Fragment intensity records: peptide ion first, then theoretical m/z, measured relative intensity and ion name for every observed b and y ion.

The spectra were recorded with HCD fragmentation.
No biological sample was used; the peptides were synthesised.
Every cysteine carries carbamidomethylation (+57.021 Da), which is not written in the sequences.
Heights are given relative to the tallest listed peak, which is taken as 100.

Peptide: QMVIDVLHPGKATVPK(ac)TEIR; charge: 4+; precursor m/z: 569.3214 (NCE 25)
175.119 / 2 <y1>, 260.106 / 7 <b2>, 288.203 / 11 <y2>, 359.175 / 3 <b3>, 393.229 / 73 <y6^2>, 442.764 / 6 <y7^2>, 446.930 / 2 <y12^3>, 468.752 / 2 <b8^2>
492.616 / 9 <y13^3>, 497.278 / 3 <b14^3>, 518.293 / 10 <y4>, 530.310 / 7 <y14^3>, 563.333 / 29 <y15^3>, 601.676 / 97 <y16^3>, 639.370 / 100 <y17^3>, 669.891 / 50 <y12^2>
672.393 / 53 <y18^3>, 688.399 / 3 <y5>, 738.420 / 11 <y13^2>, 785.452 / 65 <y6>, 794.962 / 5 <y14^2>, 884.520 / 2 <y7>, 902.010 / 10 <y16^2>, 958.552 / 2 <y17^2>

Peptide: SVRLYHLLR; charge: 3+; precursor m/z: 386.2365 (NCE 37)
172.108 / 5 <b3^2>, 175.119 / 98 <y1>, 187.108 / 11 <b2>, 269.677 / 23 <y4^2>, 288.203 / 60 <y2>, 343.209 / 95 <b3>, 378.711 / 2 <b6^2>, 401.287 / 100 <y3>
456.293 / 39 <b4>, 485.801 / 5 <y7^2>, 538.346 / 33 <y4>, 619.356 / 44 <b5>, 701.409 / 9 <y5>, 756.415 / 7 <b6>, 814.493 / 5 <y6>

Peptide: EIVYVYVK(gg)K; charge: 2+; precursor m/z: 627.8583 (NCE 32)
147.113 / 17 <y1>, 243.134 / 65 <b2>, 342.202 / 26 <b3>, 389.251 / 67 <y2>, 457.261 / 3 <y6^2>, 488.319 / 36 <y3>, 505.266 / 25 <b4>, 604.334 / 7 <b5>
651.382 / 100 <y4>, 750.451 / 64 <y5>, 767.397 / 11 <b6>, 866.466 / 6 <b7>, 913.514 / 80 <y6>, 1012.583 / 46 <y7>

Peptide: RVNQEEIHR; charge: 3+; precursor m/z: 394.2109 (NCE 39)
156.593 / 21 <y2^2>, 175.119 / 100 <y1>, 185.614 / 5 <b3^2>, 213.135 / 7 <y3^2>, 256.177 / 36 <b2>, 312.178 / 72 <y2>, 370.220 / 63 <b3>, 425.262 / 50 <y3>
498.278 / 41 <b4>, 554.305 / 40 <y4>, 627.321 / 16 <b5>, 683.347 / 13 <y5>, 756.363 / 11 <b6>

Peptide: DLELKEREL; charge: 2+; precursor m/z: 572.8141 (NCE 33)
132.102 / 13 <y1>, 229.118 / 81 <b2>, 337.695 / 12 <y5^2>, 358.161 / 63 <b3>, 394.237 / 29 <y6^2>, 417.246 / 23 <y3>, 442.745 / 6 <b7^2>, 458.759 / 33 <y7^2>
471.245 / 6 <b4>, 507.267 / 13 <b8^2>, 515.301 / 40 <y8^2>, 546.288 / 62 <y4>, 674.383 / 100 <y5>, 728.383 / 8 <b6>, 787.467 / 96 <y6>, 916.510 / 60 <y7>
1013.526 / 2 <b8>

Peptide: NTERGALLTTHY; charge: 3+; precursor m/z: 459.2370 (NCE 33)
182.081 / 8 <y1>, 216.098 / 3 <b2>, 261.121 / 2 <y4^2>, 279.635 / 2 <b5^2>, 317.663 / 5 <y5^2>, 319.140 / 100 <y2>, 420.188 / 30 <y3>, 438.235 / 11 <y8^2>
501.242 / 3 <b4>, 516.285 / 4 <y9^2>, 521.235 / 77 <y4>, 558.263 / 7 <b5>, 580.807 / 21 <y10^2>, 629.300 / 37 <b6>, 631.330 / 20 <y11^2>, 634.320 / 47 <y5>
742.384 / 36 <b7>, 747.404 / 4 <y6>, 855.468 / 3 <b8>

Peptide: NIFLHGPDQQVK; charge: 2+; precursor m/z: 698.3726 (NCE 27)
147.113 / 15 <y1>, 228.134 / 39 <b2>, 246.181 / 10 <y2>, 374.240 / 3 <y3>, 375.203 / 60 <b3>, 454.733 / 32 <y8^2>, 488.287 / 15 <b4>, 502.298 / 20 <y4>
511.275 / 13 <y9^2>, 575.786 / 13 <b10^2>, 584.809 / 73 <y10^2>, 617.325 / 2 <y5>, 625.346 / 37 <b5>, 641.351 / 10 <y11^2>, 682.367 / 14 <b6>, 714.378 / 22 <y6>
771.400 / 100 <y7>, 894.447 / 19 <b8>, 908.458 / 80 <y8>, 1021.543 / 27 <y9>, 1022.505 / 14 <b9>, 1150.564 / 16 <b10>, 1168.611 / 28 <y10>, 1249.632 / 16 <b11>

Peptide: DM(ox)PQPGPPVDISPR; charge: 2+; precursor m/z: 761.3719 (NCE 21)
263.070 / 16 <b2>, 272.172 / 3 <y2>, 359.204 / 7 <y3>, 472.288 / 3 <y4>, 488.181 / 31 <b4>, 517.785 / 6 <y10^2>, 585.234 / 1 <b5>, 587.315 / 2 <y5>
630.341 / 100 <y12^2>, 642.255 / 4 <b6>, 703.858 / 2 <y13^2>, 880.489 / 6 <y8>, 935.429 / 1 <b9>, 937.510 / 2 <y9>, 1034.563 / 58 <y10>, 1163.540 / 3 <b11>
1259.674 / 5 <y12>

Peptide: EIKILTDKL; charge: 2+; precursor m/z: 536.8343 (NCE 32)
132.102 / 26 <y1>, 243.134 / 18 <b2>, 260.197 / 62 <y2>, 371.229 / 13 <b3>, 375.224 / 28 <y3>, 415.771 / 54 <y7^2>, 471.287 / 58 <b8^2>, 472.313 / 18 <y8^2>
476.271 / 59 <y4>, 484.313 / 36 <b4>, 589.356 / 100 <y5>, 597.397 / 14 <b5>, 698.445 / 4 <b6>, 702.440 / 72 <y6>, 813.472 / 18 <b7>, 830.535 / 72 <y7>
941.567 / 13 <b8>